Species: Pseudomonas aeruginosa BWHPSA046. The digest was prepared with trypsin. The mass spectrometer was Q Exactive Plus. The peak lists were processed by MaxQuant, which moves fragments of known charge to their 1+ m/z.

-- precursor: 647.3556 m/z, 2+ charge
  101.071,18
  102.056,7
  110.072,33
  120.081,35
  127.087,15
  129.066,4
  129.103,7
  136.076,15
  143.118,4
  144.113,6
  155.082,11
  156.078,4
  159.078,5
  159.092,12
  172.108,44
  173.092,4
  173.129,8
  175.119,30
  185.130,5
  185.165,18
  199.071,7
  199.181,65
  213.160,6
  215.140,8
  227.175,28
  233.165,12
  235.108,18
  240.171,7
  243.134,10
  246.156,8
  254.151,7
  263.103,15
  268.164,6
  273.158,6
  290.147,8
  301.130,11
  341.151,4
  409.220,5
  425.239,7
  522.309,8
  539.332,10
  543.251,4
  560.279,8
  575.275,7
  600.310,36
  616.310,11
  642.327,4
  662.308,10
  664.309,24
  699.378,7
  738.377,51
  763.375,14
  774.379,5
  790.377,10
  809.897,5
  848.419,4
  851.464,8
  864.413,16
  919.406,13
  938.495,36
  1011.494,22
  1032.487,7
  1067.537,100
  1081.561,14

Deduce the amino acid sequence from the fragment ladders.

At charge 2+, a precursor m/z of 647.3556 gives a neutral mass of 1292.697 Da.

y ladder (C-terminus first), start = water + proton (19.018):
y1 175.119: +156.101 = R
y2 246.156: +71.037 = A
y3 409.220: +163.064 = Y
y4 522.309: +113.089 = L/I
y6 738.377: +216.068 = a gap (could be D + T, or E + S, in either order)
y7 851.464: +113.087 = L/I
y8 938.495: +87.031 = S
y9 1067.537: +129.042 = E
Last y ion to MH+: 226.17 = perhaps L/I + L/I

Combined: <gap 226.17>ESL<gap 216.068>LYAR. These steps give only the mass of each gap. Any L could be I.

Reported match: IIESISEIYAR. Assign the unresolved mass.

226.17: II, 226.168 by calculation
216.068: SE, 216.075 by calculation
The peptide's calculated mass is 1292.698 Da.

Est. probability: 99%
Matched peaks:
175.119 → y1
246.156 → y2
409.220 → y3
522.309 → y4
738.377 → y6
851.464 → y7
938.495 → y8
1067.537 → y9
227.175 → b2
425.239 → b4-H2O
199.181 → a2
102.056 → immonium E
136.076 → immonium Y